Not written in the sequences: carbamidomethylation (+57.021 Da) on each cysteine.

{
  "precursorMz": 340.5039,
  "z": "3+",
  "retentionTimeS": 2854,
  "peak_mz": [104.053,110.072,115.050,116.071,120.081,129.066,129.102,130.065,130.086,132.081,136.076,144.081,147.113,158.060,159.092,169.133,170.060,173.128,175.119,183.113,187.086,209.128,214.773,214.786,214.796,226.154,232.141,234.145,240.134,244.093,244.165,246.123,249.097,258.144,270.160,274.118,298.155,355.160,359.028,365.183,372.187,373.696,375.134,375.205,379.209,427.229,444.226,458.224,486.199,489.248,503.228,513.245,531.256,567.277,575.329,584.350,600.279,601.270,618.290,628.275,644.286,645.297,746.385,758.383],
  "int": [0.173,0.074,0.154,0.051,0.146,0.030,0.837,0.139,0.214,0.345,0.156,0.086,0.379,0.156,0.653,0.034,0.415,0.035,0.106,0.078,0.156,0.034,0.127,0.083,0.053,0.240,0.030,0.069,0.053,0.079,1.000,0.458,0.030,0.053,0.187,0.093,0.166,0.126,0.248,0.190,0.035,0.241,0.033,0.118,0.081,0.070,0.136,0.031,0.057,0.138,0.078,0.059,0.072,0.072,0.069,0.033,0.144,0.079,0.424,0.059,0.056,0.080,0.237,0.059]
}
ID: SWKENMPK
Confidence: 0.99
Elemental formula: C45H70N12O13S
Monoisotopic mass: 1018.4906 Da
Precursor mass error: -0.7 ppm
Explained intensity: 63%
Bond coverage: 6 of 7
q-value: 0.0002
Precursor neutral mass: 1018.490 Da
Order not fixed by the main ion series: S1-W2
Fragment assignments: 104.053 is Imm-M; 129.102 is y1-H2O; 130.086 is y1-NH3; 147.113 is y1; 159.092 is Imm-W; 226.154 is y2-H2O; 240.134 is int. KE-H2O; 244.093 is int. EN; 244.165 is y2; 246.123 is a2; 258.144 is int. KE; 274.118 is b2; 365.183 is y6-NH3++; 372.187 is int. KEN; 373.696 is y6++; 375.134 is int. ENM; 375.205 is y3; 444.226 is int. WKE; 458.224 is y7-NH3++; 489.248 is y4; 503.228 is int. KENM; 513.245 is b4-H2O; 531.256 is b4; 600.279 is y5-H2O; 601.270 is y5-NH3; 618.290 is y5; 628.275 is b5-NH3; 645.297 is b5; 746.385 is y6

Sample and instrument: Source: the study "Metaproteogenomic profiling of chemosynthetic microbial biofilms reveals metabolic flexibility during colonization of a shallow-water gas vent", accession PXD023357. Digested with trypsin.